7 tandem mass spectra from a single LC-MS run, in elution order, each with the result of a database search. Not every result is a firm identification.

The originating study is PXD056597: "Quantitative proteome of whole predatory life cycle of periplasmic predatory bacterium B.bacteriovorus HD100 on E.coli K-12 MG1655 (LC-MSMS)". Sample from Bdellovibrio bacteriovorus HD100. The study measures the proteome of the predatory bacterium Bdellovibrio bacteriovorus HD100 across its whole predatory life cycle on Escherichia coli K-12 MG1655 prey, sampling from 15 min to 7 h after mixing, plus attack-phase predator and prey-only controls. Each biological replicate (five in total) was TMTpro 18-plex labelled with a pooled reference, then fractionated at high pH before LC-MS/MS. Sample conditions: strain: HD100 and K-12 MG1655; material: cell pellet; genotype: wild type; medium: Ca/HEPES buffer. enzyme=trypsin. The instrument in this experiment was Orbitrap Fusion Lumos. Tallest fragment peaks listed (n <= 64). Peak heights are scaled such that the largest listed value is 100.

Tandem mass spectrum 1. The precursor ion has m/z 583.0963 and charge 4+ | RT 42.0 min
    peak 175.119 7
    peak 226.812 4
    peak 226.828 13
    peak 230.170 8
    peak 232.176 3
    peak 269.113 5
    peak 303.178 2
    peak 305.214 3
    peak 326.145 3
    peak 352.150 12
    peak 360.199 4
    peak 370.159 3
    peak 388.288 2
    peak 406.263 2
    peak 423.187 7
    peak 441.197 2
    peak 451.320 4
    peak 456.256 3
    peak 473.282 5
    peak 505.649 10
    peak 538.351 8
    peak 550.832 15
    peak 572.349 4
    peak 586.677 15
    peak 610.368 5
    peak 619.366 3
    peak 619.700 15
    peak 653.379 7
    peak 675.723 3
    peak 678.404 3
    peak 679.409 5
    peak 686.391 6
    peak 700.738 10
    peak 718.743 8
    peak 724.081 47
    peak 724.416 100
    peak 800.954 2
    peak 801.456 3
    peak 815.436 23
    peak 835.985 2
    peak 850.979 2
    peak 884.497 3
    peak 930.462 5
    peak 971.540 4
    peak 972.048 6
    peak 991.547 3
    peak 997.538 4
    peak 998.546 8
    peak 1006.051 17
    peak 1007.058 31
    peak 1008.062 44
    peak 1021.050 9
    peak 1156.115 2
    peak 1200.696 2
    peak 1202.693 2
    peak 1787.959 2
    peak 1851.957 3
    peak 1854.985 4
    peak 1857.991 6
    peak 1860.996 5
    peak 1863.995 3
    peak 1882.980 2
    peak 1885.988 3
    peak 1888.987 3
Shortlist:
1. [TMTpro]-TK[TMTpro]K[TMTpro]EDENVIGQR, almost certain
Mods: a TMTpro tag on the N-terminus, a TMTpro tag on K2 and a TMTpro tag on K3
Bonds covered: 9 of 11
Ions assigned:
ion	m/z
y1	175.119
y2	303.178
cleaved tag	305.214
y3	360.199
b1	406.263
y4-NH3	456.256
y4	473.282
b5+++	505.649
y5	572.349
b7+++	586.677
b8+++	619.700
y6	686.391
y7	815.436
y8	930.462

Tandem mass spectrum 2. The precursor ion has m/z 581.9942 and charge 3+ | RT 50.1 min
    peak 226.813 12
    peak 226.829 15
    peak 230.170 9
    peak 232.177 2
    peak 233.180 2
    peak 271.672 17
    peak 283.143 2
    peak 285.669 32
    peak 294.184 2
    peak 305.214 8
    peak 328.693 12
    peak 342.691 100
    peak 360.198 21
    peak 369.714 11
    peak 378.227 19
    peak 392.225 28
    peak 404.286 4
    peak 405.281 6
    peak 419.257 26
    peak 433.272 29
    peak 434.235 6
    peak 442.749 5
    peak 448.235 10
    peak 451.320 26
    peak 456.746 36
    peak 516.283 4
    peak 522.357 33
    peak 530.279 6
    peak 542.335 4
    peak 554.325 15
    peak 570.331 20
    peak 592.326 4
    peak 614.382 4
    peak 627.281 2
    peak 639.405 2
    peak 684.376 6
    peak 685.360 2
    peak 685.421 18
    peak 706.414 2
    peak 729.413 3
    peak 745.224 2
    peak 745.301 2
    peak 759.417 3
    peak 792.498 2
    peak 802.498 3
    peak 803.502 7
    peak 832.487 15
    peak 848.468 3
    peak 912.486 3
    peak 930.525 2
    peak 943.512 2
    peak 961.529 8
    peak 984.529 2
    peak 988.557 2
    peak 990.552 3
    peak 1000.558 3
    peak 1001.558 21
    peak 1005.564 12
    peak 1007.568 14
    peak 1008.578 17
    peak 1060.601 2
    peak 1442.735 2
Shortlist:
1. [TMTpro]-QHNVEFYAK[TMTpro], almost certain
Mods: a TMTpro tag on the N-terminus and a TMTpro tag on K9
Bonds covered: 8 of 8
Ions assigned:
ion	m/z
b2++	285.669
cleaved tag	305.214
b3++	342.691
b4++	392.225
a1	405.281
b1	433.272
b5-NH3++	448.235
y1	451.320
b5++	456.746
y2	522.357
b6++	530.279
a2	542.335
b2	570.331
b3	684.376
y3	685.421
y4	832.487
b5	912.486
y5-H2O	943.512
y5	961.529
y6	1060.601

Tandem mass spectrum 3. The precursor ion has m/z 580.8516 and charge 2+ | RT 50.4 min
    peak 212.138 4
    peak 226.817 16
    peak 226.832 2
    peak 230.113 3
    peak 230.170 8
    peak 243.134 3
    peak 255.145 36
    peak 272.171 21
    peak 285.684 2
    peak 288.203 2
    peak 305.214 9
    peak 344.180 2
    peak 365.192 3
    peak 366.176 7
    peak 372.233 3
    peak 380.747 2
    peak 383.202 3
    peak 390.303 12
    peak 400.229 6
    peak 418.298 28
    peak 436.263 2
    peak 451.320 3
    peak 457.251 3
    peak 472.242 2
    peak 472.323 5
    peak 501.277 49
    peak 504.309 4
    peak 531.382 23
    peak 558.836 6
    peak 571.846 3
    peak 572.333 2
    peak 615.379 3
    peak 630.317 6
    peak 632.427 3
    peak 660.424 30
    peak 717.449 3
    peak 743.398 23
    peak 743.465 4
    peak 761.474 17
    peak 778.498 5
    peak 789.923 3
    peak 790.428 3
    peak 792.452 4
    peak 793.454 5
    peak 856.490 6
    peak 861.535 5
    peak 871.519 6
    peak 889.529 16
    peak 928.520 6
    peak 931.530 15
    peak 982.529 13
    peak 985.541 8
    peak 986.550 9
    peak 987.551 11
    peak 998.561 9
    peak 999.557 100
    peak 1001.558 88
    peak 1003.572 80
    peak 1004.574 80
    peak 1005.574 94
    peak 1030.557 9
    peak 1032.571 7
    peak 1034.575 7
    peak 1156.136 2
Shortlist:
1. [TMTpro]-ILETQPR, almost certain
Mods: a TMTpro tag on the N-terminus
Bonds covered: 5 of 6
Ions assigned:
ion	m/z
y2-NH3	255.145
y2	272.171
cleaved tag	305.214
int. LET	344.180
y3-NH3	383.202
a1	390.303
y3	400.229
b1	418.298
int. LETQ	472.242
y4	501.277
b2	531.382
prec-H2O++	571.846
prec-NH3++	572.333
y5	630.317
a3	632.427
b3	660.424
y6	743.398
b4-H2O	743.465
b4	761.474
a5	861.535
b5-H2O	871.519
b5	889.529

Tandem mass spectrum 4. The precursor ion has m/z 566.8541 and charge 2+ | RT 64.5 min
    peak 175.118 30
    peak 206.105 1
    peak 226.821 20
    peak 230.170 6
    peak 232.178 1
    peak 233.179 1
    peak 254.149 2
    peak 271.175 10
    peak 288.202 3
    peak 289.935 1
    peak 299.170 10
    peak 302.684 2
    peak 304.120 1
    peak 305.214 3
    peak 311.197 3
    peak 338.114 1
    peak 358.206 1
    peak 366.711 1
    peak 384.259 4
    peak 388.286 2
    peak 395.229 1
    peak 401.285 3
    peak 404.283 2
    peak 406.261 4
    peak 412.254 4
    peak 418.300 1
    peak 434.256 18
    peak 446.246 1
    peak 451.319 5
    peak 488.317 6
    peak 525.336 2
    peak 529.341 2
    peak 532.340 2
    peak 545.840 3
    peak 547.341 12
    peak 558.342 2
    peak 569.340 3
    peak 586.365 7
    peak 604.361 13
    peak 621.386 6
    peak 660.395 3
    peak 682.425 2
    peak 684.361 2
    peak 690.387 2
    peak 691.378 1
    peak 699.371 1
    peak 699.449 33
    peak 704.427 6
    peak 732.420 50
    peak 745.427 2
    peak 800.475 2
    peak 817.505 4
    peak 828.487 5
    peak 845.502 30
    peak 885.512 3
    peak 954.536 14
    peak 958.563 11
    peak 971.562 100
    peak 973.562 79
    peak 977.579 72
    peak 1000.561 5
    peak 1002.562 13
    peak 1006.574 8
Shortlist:
1. [TMTpro]-ELGQLIR, almost certain
Mods: a TMTpro tag on the N-terminus
Bonds covered: 6 of 6
Ions assigned:
ion	m/z
y1	175.118
y2-NH3	271.175
y2	288.202
int. LGQ	299.170
cleaved tag	305.214
y3-NH3	384.259
y3	401.285
a1	406.261
int. LGQL	412.254
b1	434.256
y4	529.341
b2	547.341
prec-NH3++	558.342
y5-NH3	569.340
y5	586.365
b3	604.361
y6-NH3	682.425
y6	699.449
a4	704.427
b4	732.420
a5	817.505
b5	845.502

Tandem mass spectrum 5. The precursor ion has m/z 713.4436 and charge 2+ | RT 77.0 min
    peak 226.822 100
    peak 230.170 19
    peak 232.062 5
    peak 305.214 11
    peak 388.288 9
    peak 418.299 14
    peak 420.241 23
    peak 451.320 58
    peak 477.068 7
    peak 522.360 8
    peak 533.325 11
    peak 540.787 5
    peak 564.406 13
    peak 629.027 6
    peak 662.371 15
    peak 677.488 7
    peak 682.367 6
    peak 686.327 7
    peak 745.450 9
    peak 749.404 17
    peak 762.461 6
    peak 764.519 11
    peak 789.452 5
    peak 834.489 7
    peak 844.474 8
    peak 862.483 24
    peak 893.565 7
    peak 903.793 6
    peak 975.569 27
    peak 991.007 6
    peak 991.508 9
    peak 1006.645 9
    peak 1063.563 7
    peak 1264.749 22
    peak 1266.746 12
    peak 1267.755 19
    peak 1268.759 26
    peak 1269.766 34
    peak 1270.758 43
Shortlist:
1. [TMTpro]-DLESILK[TMTpro], about even
2. [TMTpro]-DLESLIK[TMTpro], less likely
Ions assigned (best match):
ion	m/z
cleaved tag	305.214
b1	420.241
y1	451.320
b2	533.325
y2	564.406
b3	662.371
y3	677.488
b4	749.404
y4	764.519
a5	834.489
b5-H2O	844.474
b5	862.483
y5	893.565
b6	975.569
y6	1006.645

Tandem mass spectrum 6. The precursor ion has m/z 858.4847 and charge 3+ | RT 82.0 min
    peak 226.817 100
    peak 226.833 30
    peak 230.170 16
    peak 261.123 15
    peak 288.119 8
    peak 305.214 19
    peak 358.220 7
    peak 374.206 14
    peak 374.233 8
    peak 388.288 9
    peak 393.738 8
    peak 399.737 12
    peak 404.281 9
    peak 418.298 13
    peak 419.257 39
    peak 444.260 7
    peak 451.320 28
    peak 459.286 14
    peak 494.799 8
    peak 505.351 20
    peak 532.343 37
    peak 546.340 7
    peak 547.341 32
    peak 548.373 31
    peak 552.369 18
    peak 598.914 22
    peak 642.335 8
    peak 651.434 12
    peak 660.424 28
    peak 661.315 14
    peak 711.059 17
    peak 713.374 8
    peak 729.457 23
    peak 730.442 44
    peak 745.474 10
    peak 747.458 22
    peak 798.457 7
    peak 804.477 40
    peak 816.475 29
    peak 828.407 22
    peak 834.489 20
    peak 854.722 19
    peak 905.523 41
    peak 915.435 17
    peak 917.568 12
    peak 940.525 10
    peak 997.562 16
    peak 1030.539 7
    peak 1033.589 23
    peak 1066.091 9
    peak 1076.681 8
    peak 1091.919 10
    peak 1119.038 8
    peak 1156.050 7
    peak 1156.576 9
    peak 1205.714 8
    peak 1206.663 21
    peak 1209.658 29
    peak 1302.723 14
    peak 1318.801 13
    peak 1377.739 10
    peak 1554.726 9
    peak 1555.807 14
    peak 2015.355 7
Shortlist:
1. [TMTpro]-SYSADSIQVLEGLEAVRK[TMTpro], highly likely
Mods: a TMTpro tag on the N-terminus and a TMTpro tag on K18
Bonds covered: 9 of 17
Ions assigned:
ion	m/z
cleaved tag	305.214
y1	451.320
b3	642.335
b4	713.374
b5	828.407
b6	915.435
y7	1076.681
b8	1156.576
y8	1205.714
y9	1318.801

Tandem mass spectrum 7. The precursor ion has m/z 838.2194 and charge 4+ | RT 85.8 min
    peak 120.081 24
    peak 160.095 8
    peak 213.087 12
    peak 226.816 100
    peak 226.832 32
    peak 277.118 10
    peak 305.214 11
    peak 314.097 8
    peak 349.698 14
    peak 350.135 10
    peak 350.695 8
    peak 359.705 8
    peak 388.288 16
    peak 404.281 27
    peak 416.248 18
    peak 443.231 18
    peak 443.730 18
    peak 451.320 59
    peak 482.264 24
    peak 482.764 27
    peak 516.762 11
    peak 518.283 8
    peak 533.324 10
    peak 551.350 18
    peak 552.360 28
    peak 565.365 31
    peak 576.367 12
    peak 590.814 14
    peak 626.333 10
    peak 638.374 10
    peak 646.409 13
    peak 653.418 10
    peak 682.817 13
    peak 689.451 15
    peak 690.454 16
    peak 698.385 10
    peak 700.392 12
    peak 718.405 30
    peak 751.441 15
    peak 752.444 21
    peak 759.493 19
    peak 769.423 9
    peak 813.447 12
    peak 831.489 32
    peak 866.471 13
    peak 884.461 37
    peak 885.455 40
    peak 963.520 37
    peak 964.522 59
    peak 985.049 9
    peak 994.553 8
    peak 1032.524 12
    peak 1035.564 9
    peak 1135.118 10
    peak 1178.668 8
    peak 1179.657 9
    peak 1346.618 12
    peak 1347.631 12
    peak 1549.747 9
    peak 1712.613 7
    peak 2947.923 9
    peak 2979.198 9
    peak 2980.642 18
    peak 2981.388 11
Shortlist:
1. [TMTpro]-AEVNIYEGALDK[TMTpro]GLEGVVAC[Carbamidomethyl]TTK[TMTpro], highly likely
Mods: a TMTpro tag on the N-terminus, a TMTpro tag on K12, carbamidomethylation on C20 and a TMTpro tag on K23
Bonds covered: 7 of 22
Ions assigned:
ion	m/z
cleaved tag	305.214
int. YEG	350.135
y1	451.320
a3	576.367
y9-NH3++	626.333
y3	653.418
b4	718.405
y4	813.447
b5	831.489
y5-H2O	866.471
b13++	985.049
b6	994.553
Probably co-isolated: [TMTpro]-VFM[Oxidation]ADFEDSLAPDWNK[TMTpro] (3+, m/z 837.09): b2 551.350, y2 565.365, b3 698.385, y3 751.441, b4 769.423, y5 963.520